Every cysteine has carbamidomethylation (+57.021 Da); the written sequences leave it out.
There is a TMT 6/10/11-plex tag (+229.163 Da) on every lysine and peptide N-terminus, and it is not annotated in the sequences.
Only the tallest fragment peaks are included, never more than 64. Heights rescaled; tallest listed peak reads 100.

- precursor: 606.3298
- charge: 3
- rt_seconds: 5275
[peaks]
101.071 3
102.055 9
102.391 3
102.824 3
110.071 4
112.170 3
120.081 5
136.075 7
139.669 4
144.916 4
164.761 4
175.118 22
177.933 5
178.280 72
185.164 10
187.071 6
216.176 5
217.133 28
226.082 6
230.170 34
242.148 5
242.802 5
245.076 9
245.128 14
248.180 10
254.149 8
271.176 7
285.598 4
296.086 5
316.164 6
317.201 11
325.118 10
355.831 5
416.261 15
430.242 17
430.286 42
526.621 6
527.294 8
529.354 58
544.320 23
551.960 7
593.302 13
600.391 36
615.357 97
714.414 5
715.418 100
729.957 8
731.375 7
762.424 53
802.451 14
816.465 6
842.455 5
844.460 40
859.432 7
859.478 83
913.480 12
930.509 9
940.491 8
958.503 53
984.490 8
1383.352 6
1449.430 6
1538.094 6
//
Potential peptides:
#1 SLVADENPFAQGALR (confidence 99%)
Mods: only the fixed ones
Elemental formula: C77[13C]4H130N21[15N]O25
Calculated monoisotopic mass: 1815.9682 Da
Precursor mass error: -0.3 ppm
Explained intensity: 74%
Measured neutral mass: 1815.968 Da
Marked peaks: {"101.071": "imm. Q", "102.055": "imm. E", "120.081": "imm. F", "175.118": "y1", "187.071": "int(AD)", "217.133": "int(PF-CO)", "230.170": "tag ion", "242.148": "int(GAL)", "245.076": "int(DE)", "245.128": "int(PF)", "271.176": "y2-NH3", "316.164": "int(PFA)", "317.201": "b1", "416.261": "y4", "430.242": "y8++", "430.286": "b2", "527.294": "y5-NH3", "529.354": "b3", "544.320": "y5", "600.391": "b4", "615.357": "y6", "715.418": "b5", "762.424": "y7", "816.465": "a6", "842.455": "y8-NH3", "844.460": "b6", "859.478": "y8", "930.509": "a7", "940.491": "b7-H2O", "958.503": "b7"}

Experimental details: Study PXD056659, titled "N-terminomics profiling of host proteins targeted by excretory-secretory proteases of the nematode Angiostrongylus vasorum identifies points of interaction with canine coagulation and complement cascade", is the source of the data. Organisms in this study: Canis lupus familiaris and Angiostrongylus vasorum. Proteolysis: trypsin. Precursors were fragmented using HCD; instrument: Orbitrap Fusion Lumos.